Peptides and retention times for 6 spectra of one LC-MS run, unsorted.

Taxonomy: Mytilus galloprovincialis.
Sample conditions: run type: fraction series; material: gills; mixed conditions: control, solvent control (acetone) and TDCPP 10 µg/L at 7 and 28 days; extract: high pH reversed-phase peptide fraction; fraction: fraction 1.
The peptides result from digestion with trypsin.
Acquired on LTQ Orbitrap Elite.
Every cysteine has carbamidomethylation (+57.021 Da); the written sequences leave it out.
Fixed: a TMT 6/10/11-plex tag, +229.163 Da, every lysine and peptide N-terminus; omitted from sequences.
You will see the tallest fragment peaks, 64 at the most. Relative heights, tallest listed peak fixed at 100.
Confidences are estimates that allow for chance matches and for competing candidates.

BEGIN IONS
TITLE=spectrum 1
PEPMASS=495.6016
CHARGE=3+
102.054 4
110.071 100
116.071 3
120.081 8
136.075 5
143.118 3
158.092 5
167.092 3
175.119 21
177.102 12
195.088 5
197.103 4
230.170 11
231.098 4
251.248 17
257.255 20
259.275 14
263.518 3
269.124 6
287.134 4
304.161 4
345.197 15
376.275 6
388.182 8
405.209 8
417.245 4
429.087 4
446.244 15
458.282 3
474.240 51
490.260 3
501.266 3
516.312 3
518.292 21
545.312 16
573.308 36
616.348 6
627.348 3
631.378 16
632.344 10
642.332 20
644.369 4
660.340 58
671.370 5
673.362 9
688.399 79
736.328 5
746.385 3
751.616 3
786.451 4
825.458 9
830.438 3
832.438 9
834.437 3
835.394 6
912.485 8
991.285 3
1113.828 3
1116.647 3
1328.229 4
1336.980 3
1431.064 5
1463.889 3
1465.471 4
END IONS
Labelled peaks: [(175.12, "y1"), (304.16, "y2"), (405.21, "y3"), (518.29, "y4"), (631.38, "y5"), (688.40, "y6"), (825.46, "y7"), (912.49, "y8"), (345.20, "b1"), (474.24, "b2"), (573.31, "b3"), (660.34, "b4"), (158.09, "y1-NH3"), (287.13, "y2-NH3"), (388.18, "y3-NH3"), (501.27, "y4-NH3"), (671.37, "y6-NH3"), (642.33, "b4-H2O"), (446.24, "a2"), (545.31, "a3"), (632.34, "a4"), (167.09, "internal HG-CO"), (195.09, "internal HG"), (231.10, "internal TE"), (102.05, "imm. E"), (110.07, "imm. H"), (230.17, "intact tag")]
Suggested sequence: DEVSHGLLTER
Estimated confidence: almost certain, 99%
Also possible: none
RT: 74.0 min

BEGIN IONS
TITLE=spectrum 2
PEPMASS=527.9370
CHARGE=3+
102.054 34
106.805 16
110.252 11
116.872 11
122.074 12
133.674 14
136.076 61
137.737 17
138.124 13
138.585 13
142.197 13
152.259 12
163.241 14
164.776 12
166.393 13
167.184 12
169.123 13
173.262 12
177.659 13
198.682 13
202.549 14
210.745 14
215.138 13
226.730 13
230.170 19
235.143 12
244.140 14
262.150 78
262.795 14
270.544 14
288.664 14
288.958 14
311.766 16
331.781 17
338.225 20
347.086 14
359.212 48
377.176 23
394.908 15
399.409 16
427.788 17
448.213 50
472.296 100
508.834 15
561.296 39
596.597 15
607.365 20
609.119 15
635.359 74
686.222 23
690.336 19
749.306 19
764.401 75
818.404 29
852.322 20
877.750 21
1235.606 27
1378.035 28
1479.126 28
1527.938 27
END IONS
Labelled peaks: [(262.15, "y2"), (377.18, "y3"), (448.21, "y4"), (561.30, "y5"), (690.34, "y6"), (818.40, "y7"), (359.21, "b1"), (472.30, "b2"), (635.36, "b3"), (764.40, "b4"), (244.14, "y2-H2O"), (607.37, "a3"), (102.05, "imm. E"), (136.08, "imm. Y"), (230.17, "intact tag")]
Suggested sequence: ELYEQEIADSR
Estimated confidence: almost certain, 99%
Also possible: none
RT: 102.8 min

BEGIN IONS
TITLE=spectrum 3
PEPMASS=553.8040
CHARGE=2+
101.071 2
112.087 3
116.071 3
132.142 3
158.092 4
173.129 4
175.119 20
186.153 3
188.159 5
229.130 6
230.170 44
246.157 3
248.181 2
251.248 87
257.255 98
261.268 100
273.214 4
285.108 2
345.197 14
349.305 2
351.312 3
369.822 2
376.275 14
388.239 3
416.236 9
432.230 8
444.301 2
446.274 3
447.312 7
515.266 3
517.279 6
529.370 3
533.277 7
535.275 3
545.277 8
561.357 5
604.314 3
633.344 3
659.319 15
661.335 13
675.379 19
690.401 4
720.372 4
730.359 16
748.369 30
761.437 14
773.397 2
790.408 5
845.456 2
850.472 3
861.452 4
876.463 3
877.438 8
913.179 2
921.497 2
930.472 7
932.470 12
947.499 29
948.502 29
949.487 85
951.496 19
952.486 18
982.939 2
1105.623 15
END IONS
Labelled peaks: [(175.12, "y1"), (246.16, "y2"), (446.27, "y4"), (675.38, "y6"), (790.41, "y7"), (432.23, "b2"), (533.28, "b3"), (661.34, "b4"), (748.37, "b5"), (861.45, "b6"), (158.09, "y1-NH3"), (229.13, "y2-NH3"), (515.27, "b3-H2O"), (730.36, "b5-H2O"), (633.34, "a4"), (720.37, "a5"), (101.07, "imm. Q"), (112.09, "imm. R-NH3"), (230.17, "intact tag")]
Suggested sequence: SDTQSIAR
Estimated confidence: almost certain, 99%
Also possible: none
RT: 34.2 min

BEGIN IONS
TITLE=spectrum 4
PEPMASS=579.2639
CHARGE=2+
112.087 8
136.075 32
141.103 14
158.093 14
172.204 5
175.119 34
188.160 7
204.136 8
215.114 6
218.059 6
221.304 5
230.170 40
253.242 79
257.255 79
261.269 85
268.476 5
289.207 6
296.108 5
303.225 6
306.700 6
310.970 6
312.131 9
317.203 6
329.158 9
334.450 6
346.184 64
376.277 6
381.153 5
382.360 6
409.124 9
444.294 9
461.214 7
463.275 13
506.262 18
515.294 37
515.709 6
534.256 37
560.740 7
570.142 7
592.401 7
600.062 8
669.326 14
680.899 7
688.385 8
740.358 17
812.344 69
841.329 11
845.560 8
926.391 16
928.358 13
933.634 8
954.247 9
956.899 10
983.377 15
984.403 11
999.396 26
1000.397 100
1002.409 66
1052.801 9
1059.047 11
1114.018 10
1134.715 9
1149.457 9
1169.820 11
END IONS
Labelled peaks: [(175.12, "y1"), (346.18, "y3"), (461.21, "y4"), (841.33, "y7"), (317.20, "b1"), (534.26, "b3"), (812.34, "b5"), (926.39, "b6"), (158.09, "y1-NH3"), (215.11, "y2-NH3"), (329.16, "y3-NH3"), (289.21, "a1"), (506.26, "a3"), (112.09, "imm. R-NH3"), (136.08, "imm. Y"), (230.17, "intact tag")]
Suggested sequence: SGCYDNGR
Estimated confidence: almost certain, 99%
Also possible: none
RT: 24.7 min

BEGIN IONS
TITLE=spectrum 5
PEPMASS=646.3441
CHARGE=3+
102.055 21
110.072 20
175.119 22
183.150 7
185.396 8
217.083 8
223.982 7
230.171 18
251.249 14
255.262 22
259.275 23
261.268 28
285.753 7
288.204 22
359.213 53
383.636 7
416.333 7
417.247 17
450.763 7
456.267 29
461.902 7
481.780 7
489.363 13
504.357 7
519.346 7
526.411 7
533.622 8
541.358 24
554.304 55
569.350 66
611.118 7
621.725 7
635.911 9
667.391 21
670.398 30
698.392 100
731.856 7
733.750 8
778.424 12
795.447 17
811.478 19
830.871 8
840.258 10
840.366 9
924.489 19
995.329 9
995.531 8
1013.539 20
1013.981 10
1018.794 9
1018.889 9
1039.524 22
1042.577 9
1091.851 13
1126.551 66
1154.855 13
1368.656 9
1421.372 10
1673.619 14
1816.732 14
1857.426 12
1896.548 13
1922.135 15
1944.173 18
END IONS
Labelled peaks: [(175.12, "y1"), (288.20, "y2"), (417.25, "y3"), (554.30, "y4"), (667.39, "y5"), (795.45, "y6"), (924.49, "y7"), (1039.52, "y8"), (1126.55, "y9"), (359.21, "b1"), (456.27, "b2"), (569.35, "b3"), (698.39, "b4"), (811.48, "b5"), (1013.54, "b7"), (778.42, "y6-NH3"), (995.53, "b7-H2O"), (541.36, "a3"), (670.40, "a4"), (102.06, "imm. E"), (110.07, "imm. H"), (230.17, "intact tag")]
Suggested sequence: EPIELSDEQLHELR
Estimated confidence: almost certain, 99%
Also possible: none
RT: 119.3 min

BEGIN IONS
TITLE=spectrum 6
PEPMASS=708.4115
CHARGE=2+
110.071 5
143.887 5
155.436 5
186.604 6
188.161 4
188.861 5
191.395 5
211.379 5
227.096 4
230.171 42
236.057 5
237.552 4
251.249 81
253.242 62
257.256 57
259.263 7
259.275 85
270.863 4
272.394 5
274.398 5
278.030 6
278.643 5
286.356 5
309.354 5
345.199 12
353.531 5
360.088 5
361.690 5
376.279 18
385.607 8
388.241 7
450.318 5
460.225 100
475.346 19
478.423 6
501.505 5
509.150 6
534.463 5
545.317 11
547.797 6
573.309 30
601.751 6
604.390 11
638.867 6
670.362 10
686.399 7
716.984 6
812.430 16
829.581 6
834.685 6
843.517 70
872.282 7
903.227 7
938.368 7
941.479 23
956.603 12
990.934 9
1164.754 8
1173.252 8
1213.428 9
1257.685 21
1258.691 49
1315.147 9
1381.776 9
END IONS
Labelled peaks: [(376.28, "y1"), (475.35, "y2"), (604.39, "y3"), (843.52, "y6"), (956.60, "y7"), (345.20, "b1"), (460.23, "b2"), (573.31, "b3"), (670.36, "b4"), (812.43, "b6"), (941.48, "b7"), (545.32, "a3"), (230.17, "intact tag")]
Suggested sequence: DDLPAAEVK
Estimated confidence: almost certain, 99%
Also possible: none
RT: 98.5 min